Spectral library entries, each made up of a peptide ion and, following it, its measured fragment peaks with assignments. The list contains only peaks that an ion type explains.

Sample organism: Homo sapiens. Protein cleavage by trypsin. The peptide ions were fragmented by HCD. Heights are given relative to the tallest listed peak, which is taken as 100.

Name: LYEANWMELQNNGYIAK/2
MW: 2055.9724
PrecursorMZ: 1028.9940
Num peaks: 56
101.072 3 Q immonium
129.103 39 y1-H2O
130.087 14 y1-NH3
136.076 55 Y immonium
147.113 28 y1
159.092 22 W immonium
183.077 3 int EA-H2O
186.087 6 int AN
200.140 10 y2-H2O
201.087 6 int EA
201.124 10 y2-NH3
218.150 48 y2
249.160 100 a2
265.119 4 int YE-CO
273.135 14 int NW-CO
277.155 74 b2
293.114 24 int YE
297.119 12 int EAN-H2O
301.131 20 int NW
315.131 17 int EAN
331.234 30 y3
364.151 18 int YEA
372.169 12 int ANW
374.174 6 int MEL
406.198 41 b3
449.176 3 int NNGY
477.235 16 b4
478.195 5 int YEAN
494.299 10 y4
501.208 6 int EANW
551.320 18 y5
574.252 24 b5-NH3
591.277 11 b5
665.364 21 y6
749.361 8 a6
760.330 22 b6-NH3
762.376 6 y7-NH3
777.360 14 b6
779.407 45 y7
890.438 23 y8-NH3
891.371 10 b7-NH3
907.465 40 y8
1019.989 10 prec-H2O++
1020.559 54 y9
1037.442 6 b8
1131.580 8 y10-H2O
1149.592 71 y10
1263.615 10 y11-NH3
1280.632 74 y11
1449.688 3 y12-NH3
1466.713 31 y12
1467.719 31 y12 isotope
1563.725 3 y13-NH3
1580.760 21 y13
1651.782 10 y14
1652.779 11 y14 isotope
Conf.: 0.99